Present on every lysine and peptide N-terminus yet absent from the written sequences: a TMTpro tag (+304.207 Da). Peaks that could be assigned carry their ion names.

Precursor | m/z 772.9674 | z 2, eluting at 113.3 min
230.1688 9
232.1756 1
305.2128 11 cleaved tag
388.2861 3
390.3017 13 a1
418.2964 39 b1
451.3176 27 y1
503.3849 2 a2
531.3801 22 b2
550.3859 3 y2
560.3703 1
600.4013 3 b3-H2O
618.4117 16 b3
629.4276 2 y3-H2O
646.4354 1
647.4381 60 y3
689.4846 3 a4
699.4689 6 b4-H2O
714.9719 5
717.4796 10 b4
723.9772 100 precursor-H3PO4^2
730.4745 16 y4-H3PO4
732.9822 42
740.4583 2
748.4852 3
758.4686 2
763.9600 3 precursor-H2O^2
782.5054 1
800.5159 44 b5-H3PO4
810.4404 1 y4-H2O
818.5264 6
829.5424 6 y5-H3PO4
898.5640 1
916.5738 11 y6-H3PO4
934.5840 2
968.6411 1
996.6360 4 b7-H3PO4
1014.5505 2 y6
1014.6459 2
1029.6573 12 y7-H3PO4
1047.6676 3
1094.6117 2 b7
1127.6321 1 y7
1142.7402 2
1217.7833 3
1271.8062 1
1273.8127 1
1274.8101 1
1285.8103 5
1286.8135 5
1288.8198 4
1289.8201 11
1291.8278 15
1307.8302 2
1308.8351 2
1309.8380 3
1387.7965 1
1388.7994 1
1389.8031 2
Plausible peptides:
  IISVT[Phospho]PVK | 0.99
Share of listed intensity explained: 74%; Neutral mass: 1543.920 Da; Order taken from the database: none

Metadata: Sample conditions: fraction: 7. The sample was digested using trypsin. Fragmentation was carried out by HCD.